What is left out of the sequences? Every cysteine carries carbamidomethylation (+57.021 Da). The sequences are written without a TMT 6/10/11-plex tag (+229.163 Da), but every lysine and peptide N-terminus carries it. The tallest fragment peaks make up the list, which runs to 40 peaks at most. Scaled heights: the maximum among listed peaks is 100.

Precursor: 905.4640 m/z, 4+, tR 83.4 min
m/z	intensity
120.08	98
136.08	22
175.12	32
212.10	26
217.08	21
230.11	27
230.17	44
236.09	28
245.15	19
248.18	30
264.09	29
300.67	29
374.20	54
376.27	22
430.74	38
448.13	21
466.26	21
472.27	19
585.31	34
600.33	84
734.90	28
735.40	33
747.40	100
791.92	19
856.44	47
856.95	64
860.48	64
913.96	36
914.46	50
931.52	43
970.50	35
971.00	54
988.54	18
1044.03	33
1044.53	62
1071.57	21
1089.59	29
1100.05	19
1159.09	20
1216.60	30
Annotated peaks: {"y1+": 175.12, "y5+": 585.31, "y12++": 734.90, "y13++": 791.92, "y14++": 856.44, "y15++": 913.96, "y16++": 970.50, "y17++": 1044.03, "b2+": 472.27, "b3+": 600.33, "b4+": 747.40, "b5+": 860.48, "b6+": 931.52, "b7+": 988.54, "b8+": 1089.59, "b8-H2O+": 1071.57, "int(NP)": 212.10, "int(DT)": 217.08, "int(TQ)": 230.11, "immonium F": 120.08, "tag ion": 230.17, "y12++ isotope": 735.40, "y14++ isotope": 856.95, "y15++ isotope": 914.46, "y16++ isotope": 971.00, "y17++ isotope": 1044.53}
Proposed peptide: NQQFLAGTVDTQFIDENPELFQLRPAQNR, 99%
Molecular formula: C157[13C]4H249N44[15N]O50
Calculated monoisotopic mass: 3617.8429 Da
Share of listed intensity explained: 75%
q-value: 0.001
Cleavage: one end was not made by the enzyme
Order not shown by the fragments: N1-Q2, V9-Q12, P18-R24, P25-N28

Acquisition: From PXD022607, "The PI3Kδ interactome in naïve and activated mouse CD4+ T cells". The sample was obtained from Mus musculus. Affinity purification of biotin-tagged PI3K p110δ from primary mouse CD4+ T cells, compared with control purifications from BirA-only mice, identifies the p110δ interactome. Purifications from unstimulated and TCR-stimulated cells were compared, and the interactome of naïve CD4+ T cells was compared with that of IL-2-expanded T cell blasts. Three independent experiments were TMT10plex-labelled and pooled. Experimental condition: material: CD4+ T cell blasts; extract: streptavidin affinity purification; mixed: p110δ-AviTag vs control pull-down, unstimulated vs TCR-stimulated. Digested with trypsin. Mass spectrometer: Q Exactive Plus. Fragmentation method: HCD.